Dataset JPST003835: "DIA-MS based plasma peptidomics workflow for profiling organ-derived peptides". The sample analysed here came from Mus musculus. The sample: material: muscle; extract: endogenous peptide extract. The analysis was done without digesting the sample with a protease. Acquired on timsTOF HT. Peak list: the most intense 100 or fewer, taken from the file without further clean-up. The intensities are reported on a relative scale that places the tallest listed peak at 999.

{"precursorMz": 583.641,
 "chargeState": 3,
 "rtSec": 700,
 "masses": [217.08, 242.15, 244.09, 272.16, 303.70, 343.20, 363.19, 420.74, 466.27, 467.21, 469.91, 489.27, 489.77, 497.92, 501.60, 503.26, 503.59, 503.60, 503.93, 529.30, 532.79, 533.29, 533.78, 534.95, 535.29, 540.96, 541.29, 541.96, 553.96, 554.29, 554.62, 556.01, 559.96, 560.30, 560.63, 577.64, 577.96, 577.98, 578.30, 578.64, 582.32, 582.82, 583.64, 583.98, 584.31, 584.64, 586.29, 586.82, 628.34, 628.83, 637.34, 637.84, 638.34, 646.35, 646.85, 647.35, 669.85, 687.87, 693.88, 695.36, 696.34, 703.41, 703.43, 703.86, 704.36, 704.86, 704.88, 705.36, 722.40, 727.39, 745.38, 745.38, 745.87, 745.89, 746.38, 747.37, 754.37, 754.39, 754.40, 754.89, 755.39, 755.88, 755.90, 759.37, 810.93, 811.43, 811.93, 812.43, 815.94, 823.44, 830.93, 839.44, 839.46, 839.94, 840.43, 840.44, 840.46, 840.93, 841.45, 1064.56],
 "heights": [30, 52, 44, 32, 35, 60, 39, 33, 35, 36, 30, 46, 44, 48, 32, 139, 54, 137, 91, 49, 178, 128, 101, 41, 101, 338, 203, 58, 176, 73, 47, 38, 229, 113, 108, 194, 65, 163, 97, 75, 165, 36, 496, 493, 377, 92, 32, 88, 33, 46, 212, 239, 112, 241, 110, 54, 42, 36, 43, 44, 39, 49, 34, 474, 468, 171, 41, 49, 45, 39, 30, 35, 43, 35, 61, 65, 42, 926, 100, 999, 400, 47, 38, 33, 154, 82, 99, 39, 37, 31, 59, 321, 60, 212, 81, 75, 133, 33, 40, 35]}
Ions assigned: y3 +KTD = 363.19, y6 +ARL = 703.41, y7 +H = 840.46, y7^2 = 420.74, y8^2 +H = 489.27, y9 +S = 1064.56, y9^2 = 532.79, y11^2 +QV = 646.35, y12^2 +D = 703.86, y13^2 +T = 754.39, y13^3 = 503.26, y14^2 +L = 810.93, y14^3 = 540.96, y15^2 +G = 839.44, y15^3 = 559.96, b3 +AGL = 242.15, b4 +T = 343.20, b6 +DQ = 586.29, y2-H2O = 217.08, y7-NH3 = 823.44, y11-H2O^2 = 637.34, y11-NH3^2 = 637.84, y12-NH3^2 = 695.36, y13-H2O^2 = 745.38, y13-NH3^2 = 745.87, y15-NH3^2 = 830.93, b8-H2O = 754.37, prec-H2O^3 = 577.64, prec-NH3^3 = 577.96, prec^3 = 583.64, int. DQ = 244.09, int. GLT = 272.16, y8^2 iso1 = 489.77, y13^3 iso1 = 503.60, y13^3 iso2 = 503.93, y9^2 iso1 = 533.29, y14^3 iso1 = 541.29, y15^3 iso1 = 560.30, y15^3 iso2 = 560.63, prec-H2O^3 iso1 = 577.98, prec^3 iso1 = 583.98, prec^3 iso2 = 584.31, prec^3 iso3 = 584.64, y11^2 iso1 = 646.85, y11^2 iso2 = 647.35, y12^2 iso1 = 704.36, y12^2 iso2 = 704.86, y12^2 iso3 = 705.36, y13^2 iso1 = 754.89, y13^2 iso2 = 755.39, y14^2 iso1 = 811.43, y14^2 iso2 = 811.93, y14^2 iso3 = 812.43, y15^2 iso1 = 839.94, y15^2 iso2 = 840.44
Top hit: AGLTDQVSHHARLKTD
Match probability: 99%
Modified residues: none
Chemical formula: C73H121N25O25
Monoisotopic mass: 1747.8965 Da
Protein: Atlastin-2 (Atl2, Q6PA06)
Residues: 568-583
Order taken from the database: A11-L13, K14-D16